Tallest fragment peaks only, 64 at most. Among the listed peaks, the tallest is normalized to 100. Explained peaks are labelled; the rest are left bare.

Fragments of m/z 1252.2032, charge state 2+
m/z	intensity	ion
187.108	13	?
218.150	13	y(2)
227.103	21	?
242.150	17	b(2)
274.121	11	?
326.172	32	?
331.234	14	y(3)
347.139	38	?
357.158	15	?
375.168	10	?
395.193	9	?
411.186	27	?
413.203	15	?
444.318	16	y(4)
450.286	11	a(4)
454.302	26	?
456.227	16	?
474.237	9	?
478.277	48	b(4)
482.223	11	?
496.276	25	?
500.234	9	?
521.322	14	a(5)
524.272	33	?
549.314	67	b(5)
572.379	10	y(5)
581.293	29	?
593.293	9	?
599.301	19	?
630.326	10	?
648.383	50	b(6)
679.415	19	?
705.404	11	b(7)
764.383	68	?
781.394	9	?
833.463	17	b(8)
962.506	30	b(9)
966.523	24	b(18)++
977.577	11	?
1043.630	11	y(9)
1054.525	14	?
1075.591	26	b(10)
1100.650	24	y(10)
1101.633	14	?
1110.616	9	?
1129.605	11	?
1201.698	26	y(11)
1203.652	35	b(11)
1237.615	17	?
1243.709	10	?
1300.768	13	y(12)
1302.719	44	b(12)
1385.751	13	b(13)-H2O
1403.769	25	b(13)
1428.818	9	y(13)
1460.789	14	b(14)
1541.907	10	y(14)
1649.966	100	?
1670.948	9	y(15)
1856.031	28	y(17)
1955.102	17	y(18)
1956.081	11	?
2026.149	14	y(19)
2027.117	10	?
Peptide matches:
* (+57.02)-AIVHAVGQELQVTGPFNLQLIAK | uncertain, 45%
* AIVH(+57.02)AVGQELQVTGPFNLQLIAK | outside chance, 25%
Localization is not certain.

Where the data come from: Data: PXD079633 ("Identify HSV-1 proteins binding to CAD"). The origin of the sample is Homo sapiens. Recorded for this sample: strain: HEK293T; material: cell lysate; genotype: overexpression of Flag-tagged CAD; treatment: HSV-1 infection. Cleaved with trypsin. Precursors were fragmented using HCD; instrument: Q Exactive.